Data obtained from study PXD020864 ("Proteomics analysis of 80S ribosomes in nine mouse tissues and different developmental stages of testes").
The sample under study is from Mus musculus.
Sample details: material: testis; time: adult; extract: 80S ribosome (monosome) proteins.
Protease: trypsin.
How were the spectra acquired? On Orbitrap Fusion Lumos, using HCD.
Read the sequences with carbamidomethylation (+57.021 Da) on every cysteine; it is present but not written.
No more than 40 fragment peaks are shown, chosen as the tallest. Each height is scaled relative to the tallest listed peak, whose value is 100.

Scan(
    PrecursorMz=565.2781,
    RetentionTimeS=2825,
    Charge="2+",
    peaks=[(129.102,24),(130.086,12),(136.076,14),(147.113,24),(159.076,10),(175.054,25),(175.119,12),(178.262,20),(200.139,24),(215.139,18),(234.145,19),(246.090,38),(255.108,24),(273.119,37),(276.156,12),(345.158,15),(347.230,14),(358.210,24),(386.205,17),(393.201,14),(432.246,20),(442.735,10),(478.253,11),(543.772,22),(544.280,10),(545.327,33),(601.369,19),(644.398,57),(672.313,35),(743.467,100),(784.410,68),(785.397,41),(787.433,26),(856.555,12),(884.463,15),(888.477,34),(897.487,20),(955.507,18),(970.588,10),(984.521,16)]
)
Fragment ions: 129.102 is y1-18; 130.086 is y1-17; 147.113 is y1; 175.054 is b1; 246.090 is b2; 345.158 is b3; 393.201 is y6^2+; 442.735 is y7^2+; 478.253 is y8^2+; 672.313 is y5; 785.397 is y6; 884.463 is y7; 955.507 is y8
Match: [Carbamyl]-MAVLHEQMK
Chance of being right: 90%
Next best: none
Mods: carbamylation on the N-terminus; Molecular formula: C47H80N14O14S2; Explained intensity: 29%; Protein match: Nuclear autoantigenic sperm protein (Nasp, Q99MD9); Position in protein: 604-612; Taxon: Mus musculus; Measured neutral mass: 1128.542 Da; Order not shown by the fragments: H5-M8